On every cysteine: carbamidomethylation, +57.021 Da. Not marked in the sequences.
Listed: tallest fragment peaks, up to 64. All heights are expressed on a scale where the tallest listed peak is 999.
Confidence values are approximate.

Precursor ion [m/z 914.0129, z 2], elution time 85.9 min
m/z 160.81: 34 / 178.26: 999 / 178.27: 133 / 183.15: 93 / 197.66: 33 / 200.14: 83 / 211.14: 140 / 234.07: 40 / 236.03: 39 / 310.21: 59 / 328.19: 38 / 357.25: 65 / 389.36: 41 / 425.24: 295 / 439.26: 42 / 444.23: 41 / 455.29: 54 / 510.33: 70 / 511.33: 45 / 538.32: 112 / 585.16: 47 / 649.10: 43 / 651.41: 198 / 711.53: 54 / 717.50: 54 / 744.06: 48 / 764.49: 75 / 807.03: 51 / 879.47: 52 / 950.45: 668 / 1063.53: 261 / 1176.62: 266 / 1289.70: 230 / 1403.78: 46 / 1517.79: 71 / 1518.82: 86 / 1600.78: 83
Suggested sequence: PLVDILILPGYVQACR, 0.90
Chemical formula: C84H139N21O22S
Monoisotopic mass: 1826.0124 Da
Intensity explained: 53%
Cleavages seen: 7 of 15
Observed mass: 1826.011 Da
Order not shown by the fragments: P1-L2, P9-R16
Assigned peaks: 183.15 is a2, 211.14 is b2, 310.21 is b3, 328.19 is int LVD, 425.24 is b4, 455.29 is int DILI, 510.33 is a5, 538.32 is b5, 651.41 is b6, 764.49 is b7, 950.45 is y8, 1063.53 is y9, 1176.62 is y10, 1289.70 is y11

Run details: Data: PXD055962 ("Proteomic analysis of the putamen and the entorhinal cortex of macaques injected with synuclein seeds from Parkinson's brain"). Sample details: organism: Papio (baboon). Proteolysis: trypsin. Spectra were acquired by HCD fragmentation; the instrument was Orbitrap Fusion Lumos.